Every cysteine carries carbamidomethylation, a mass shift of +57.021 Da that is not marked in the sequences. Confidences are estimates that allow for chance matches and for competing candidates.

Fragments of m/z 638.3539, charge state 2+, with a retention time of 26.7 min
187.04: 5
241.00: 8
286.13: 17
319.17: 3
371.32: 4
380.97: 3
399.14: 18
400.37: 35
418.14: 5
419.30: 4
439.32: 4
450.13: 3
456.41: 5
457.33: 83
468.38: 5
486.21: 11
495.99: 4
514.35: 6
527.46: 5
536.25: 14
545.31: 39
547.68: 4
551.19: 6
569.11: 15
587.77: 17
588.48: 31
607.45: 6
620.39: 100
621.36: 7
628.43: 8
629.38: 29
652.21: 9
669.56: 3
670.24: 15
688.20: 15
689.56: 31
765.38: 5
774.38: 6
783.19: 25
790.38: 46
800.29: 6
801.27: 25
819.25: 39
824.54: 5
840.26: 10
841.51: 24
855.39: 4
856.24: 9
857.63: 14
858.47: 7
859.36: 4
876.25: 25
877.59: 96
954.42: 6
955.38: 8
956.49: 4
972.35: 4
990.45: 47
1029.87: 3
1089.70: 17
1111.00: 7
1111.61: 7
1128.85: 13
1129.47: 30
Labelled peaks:
  400.37 y4
  457.33 y5 +G
  588.48 y6 +M
  689.56 y7 +T
  790.38 y8 +T
  877.59 y9 +S
  990.45 y10 +L
  1089.70 y11 +V
  545.31 y11 2+
  187.04 b2 +SV
  286.13 b3 +V
  399.14 b4 +L
  486.21 b5 +S
  688.20 b7 +TT
  819.25 b8 +M
  876.25 b9 +G
  1129.47 b12 +PGV
  972.35 y10-H2O
  536.25 y11-H2O 2+
  468.38 b5-H2O
  569.11 b6-H2O
  670.24 b7-H2O
  801.27 b8-H2O
  955.38 b10-H2O
  1111.61 b12-H2O
  371.32 a4
  629.38 p-H2O 2+
  956.49 b10-H2O M+1
Ranking: {"SVVLSTTMGPGVK": 0.99}
Theoretical neutral mass: 1274.6904 Da | Precursor error: +2.2 ppm | Cleavages seen: 9 of 12 | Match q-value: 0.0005 | From protein: Large ribosomal subunit protein uL1 (rplA, A0A136WC82) | Residues: 211-223 | Species: Anaerotignum neopropionicum | Observed mass: 1274.693 Da | Stretches of unproven order: S1-V2, P10-V12

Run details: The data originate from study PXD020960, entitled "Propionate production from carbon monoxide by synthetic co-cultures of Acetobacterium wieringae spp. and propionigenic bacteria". Organisms in this study: Acetobacterium wieringae and Anaerotignum neopropionicum DSM 3847. Cell pellets lysed in SDS buffer with sonication; 60 µg protein run shortly on SDS-PAGE, lane cut into four slices, reduced, alkylated, in-gel trypsin digested, C18 cleanup; nanoLC C18 reversed phase, LTQ-Orbitrap XL positive mode, data-dependent CID MS/MS, label-free quantitation. Conditions of this sample: strain: Acetobacterium wieringae strain JM + Anaerotignum neopropionicum DSM 3847; material: cell pellet; treatment: carbon monoxide with 20 mM acetate; medium: basal medium with 1 mM formate, 0.1 g/L yeast extract, 20 mM acetate, CO/N2/CO2 (50:30:20) headspace; time: day 15; extract: SDS lysate, in-gel trypsin digest; fraction: gel slice 3. Digestion of the proteins employed trypsin. Fragmentation used: CID. Fragment tolerance: 0.5 m/z.